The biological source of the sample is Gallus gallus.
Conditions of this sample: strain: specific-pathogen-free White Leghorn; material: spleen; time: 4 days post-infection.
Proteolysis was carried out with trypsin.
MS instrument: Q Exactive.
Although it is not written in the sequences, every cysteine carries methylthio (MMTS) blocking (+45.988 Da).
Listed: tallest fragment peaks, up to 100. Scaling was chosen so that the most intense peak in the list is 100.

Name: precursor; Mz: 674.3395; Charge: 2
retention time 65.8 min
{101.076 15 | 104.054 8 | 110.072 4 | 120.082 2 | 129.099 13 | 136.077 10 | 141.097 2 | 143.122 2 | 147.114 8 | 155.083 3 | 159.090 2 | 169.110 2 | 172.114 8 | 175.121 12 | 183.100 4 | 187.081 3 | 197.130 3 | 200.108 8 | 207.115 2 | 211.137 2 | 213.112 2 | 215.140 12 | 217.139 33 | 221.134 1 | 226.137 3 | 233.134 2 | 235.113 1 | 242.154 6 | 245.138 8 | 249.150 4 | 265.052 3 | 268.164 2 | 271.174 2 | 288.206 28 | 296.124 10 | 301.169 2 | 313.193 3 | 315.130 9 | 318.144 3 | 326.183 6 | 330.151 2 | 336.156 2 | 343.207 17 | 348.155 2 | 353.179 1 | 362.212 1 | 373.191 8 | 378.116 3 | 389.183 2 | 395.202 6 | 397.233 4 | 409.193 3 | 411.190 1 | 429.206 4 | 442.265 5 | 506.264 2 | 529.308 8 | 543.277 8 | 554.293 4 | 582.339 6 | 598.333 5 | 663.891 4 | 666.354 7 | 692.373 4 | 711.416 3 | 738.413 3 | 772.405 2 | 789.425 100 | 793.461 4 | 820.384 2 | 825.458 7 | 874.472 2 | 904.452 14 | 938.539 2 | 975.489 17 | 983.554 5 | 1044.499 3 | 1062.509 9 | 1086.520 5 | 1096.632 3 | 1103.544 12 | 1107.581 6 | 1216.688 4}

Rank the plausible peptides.
- MLQADPYSVPAR (confidence 99%)

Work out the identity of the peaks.
y7 789.425
a2 217.139
y3 343.207
y9 975.489
y8 904.452
y1 175.121
y10 1103.544
Imm-Y 136.077
int(QAD) 315.130
y10-H2O(2+) 543.277
Imm-M 104.054
b3 373.191
y5 529.308
y3-NH3 326.183
y10-NH3 1086.520
y6 692.373
int(VP) 197.130
y7-NH3 772.405
int(PYS) 348.155
int(VPA) 268.164

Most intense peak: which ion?
m/z 789.425 = y7; the last 7 residues (PYSVPAR), charge 1+.

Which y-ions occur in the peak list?
y1, y3, y5, y6, y7, y8, y9 and y10.